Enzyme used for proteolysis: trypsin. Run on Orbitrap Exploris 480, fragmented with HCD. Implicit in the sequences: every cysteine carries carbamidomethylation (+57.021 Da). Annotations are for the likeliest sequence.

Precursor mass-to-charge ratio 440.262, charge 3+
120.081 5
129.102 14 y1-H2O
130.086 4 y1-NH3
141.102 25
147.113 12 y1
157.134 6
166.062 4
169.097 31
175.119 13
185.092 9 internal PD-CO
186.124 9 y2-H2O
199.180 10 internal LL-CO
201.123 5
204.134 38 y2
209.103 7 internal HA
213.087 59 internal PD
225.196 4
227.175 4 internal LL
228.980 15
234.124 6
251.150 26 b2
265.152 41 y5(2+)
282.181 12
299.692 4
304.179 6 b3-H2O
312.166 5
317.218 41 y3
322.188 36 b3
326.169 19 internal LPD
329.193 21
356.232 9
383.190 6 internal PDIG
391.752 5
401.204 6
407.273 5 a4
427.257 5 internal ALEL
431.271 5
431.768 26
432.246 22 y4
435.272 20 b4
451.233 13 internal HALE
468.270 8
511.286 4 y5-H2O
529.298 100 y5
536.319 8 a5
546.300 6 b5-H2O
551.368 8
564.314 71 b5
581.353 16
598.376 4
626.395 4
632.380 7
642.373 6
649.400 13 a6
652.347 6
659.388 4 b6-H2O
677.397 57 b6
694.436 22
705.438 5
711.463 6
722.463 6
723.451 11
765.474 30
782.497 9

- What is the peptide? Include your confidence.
  LHALELLPDIGK (confidence 99%)